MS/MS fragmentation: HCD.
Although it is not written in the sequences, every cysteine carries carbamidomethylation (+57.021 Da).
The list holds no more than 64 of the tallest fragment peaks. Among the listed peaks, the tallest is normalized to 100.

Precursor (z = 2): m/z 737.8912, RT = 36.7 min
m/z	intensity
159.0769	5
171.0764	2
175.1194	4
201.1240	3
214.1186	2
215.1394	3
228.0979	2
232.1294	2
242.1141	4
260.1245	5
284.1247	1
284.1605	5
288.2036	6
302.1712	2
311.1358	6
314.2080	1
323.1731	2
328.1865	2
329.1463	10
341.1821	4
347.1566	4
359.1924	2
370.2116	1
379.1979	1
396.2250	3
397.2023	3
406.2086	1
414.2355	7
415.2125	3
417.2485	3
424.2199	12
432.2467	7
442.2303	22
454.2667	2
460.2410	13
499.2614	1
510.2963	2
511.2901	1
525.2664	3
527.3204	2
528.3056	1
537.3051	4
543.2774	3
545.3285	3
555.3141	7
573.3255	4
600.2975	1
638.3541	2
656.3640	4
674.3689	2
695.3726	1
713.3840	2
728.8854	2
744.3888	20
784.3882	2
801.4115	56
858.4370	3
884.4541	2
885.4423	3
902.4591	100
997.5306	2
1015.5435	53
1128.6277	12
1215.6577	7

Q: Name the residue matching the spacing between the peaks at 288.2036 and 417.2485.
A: The observed gap, 129.0449, agrees with the residue mass of glutamate (E), 129.0426.

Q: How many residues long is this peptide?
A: Peptide length = 14 residues.

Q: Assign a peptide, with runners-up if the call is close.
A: TGTSLITGPTEEIR
Certainty: near certain

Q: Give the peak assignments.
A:
b2 159.08
y1 175.12
SL internal 201.12
IT internal 215.14
a3 232.13
b3-H2O 242.11
b3 260.12
TSL-H2O internal 284.16
y2 288.20
TSL internal 302.17
SLI internal 314.21
b4-H2O 329.15
b4 347.16
GTSL internal 359.19
y3 417.25
a5 432.25
b5-H2O 442.23
b5 460.24
a6 545.33
b6-H2O 555.31
b6 573.33
b7-H2O 656.36
b7 674.37
b8-H2O 713.38
parent-H2O²⁺ 728.89
y6 744.39
y7-NH3 784.39
y7 801.41
y8-H2O 884.45
y8 902.46
y9-H2O 997.53
y9 1015.54
y10 1128.63
y11 1215.66

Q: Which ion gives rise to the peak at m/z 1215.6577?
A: m/z 1215.6577 represents y11, namely the last 11 residues (SLITGPTEEIR), charge 1+.

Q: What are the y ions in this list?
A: y1, y2, y3, y6, y7, y8, y9, y10 and y11.

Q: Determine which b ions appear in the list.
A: b2, b3, b4, b5, b6 and b7.

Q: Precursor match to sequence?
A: The m/z calculates to 737.8910, so the error is +0.2 ppm.